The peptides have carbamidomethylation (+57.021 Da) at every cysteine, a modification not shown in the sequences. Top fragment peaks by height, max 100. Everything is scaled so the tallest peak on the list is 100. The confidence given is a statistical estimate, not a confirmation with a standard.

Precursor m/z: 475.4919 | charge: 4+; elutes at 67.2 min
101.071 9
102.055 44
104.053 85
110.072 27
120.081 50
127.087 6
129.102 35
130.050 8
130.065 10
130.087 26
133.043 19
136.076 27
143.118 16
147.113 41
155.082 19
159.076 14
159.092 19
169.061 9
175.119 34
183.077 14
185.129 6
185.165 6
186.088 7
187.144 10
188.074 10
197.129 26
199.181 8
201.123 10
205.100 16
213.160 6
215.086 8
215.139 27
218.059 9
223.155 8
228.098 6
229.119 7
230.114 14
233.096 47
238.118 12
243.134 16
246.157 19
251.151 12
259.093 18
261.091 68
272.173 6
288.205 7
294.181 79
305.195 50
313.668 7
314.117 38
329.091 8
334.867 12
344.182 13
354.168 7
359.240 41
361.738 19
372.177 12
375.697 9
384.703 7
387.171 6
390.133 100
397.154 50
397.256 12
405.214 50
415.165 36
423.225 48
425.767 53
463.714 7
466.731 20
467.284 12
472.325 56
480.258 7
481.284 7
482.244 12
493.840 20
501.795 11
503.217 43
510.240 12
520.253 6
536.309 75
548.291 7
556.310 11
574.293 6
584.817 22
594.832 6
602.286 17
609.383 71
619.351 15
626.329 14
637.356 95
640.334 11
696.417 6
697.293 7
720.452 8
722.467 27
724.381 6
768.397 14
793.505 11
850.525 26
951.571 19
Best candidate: MEEIVEGCTGALHILAR
Probability correct: 0.99
Runners-up: none in contention
Mods: only the fixed ones
Elemental formula: C80H135N23O26S2
Precursor error: -0.3 ppm
Share of listed intensity explained: 44%
Bonds covered: 15 of 16
Neutral mass: 1897.938 Da
Interpreted peaks:
102.055 → imm. E
104.053 → imm. M
110.072 → imm. H
133.043 → imm. C(cam)
175.119 → y1
230.114 → TGA internal
233.096 → a2
246.157 → y2
261.091 → b2
305.195 → y5^2+
354.168 → EEI-H2O internal
359.240 → y3
361.738 → y6^2+
372.177 → EEI internal
390.133 → b3
397.256 → y7^2+
425.767 → y8^2+
467.284 → y9-H2O^2+
472.325 → y4
503.217 → b4
556.310 → y10^2+
574.293 → a5
584.817 → y11^2+
602.286 → b5
609.383 → y5
640.334 → y12-H2O^2+
722.467 → y6
793.505 → y7
850.525 → y8
951.571 → y9

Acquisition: Organism of origin: Homo sapiens. The proteins had been digested by trypsin. Method used for fragmentation: HCD.